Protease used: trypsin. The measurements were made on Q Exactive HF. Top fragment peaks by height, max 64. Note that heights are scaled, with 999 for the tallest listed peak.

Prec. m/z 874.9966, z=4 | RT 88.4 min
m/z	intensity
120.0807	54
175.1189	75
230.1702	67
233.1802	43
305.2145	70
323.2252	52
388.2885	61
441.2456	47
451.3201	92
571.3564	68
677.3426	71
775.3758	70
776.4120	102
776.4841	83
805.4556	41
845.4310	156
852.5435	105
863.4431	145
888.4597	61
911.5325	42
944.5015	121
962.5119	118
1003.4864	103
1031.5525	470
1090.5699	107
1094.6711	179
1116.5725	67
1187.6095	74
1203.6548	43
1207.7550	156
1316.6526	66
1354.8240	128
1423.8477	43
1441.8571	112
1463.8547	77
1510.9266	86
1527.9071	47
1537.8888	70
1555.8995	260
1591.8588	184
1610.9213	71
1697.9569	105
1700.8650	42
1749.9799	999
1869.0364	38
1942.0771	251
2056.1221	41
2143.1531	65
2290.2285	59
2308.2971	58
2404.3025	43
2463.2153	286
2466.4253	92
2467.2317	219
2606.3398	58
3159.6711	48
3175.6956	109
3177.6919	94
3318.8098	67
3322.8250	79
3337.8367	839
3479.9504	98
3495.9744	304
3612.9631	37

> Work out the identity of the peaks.
175.1189	y1 +R
571.3564	y5
805.4556	y7 +YA
1031.5525	y9 +PE
1463.8547	y10 +K(tmtpro)
1610.9213	y11 +F
1697.9569	y12 +S
1942.0771	y14 +PF
2056.1221	y15 +N
2143.1531	y16 +S
2290.2285	y17 +F
852.5435	b2 +(tmtpro)-K(tmtpro)D
1094.6711	b4 +LE
1207.7550	b5 +L
1354.8240	b6 +F
1441.8571	b7 +S
1555.8995	b8 +N
2466.4253	b13
1423.8477	b7-H2O
1537.8888	b8-H2O
1869.0364	b11-H2O
1527.9071	a8
911.5325	internal PFSFK(tmtpro)
120.0807	immonium F
305.2145	whole tag

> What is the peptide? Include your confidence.
(tmtpro)-K(tmtpro)DLELFSNPFSFK(tmtpro)PEYAPISVR (prob. 0.99)

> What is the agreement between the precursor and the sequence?
theoretical_mz=874.9970; error=-0.4 ppm.

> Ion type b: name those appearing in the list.
b2, b4, b5, b6, b7, b8 and b13.

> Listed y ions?
y1, y5, y7, y9, y10, y11, y12, y14, y15, y16 and y17.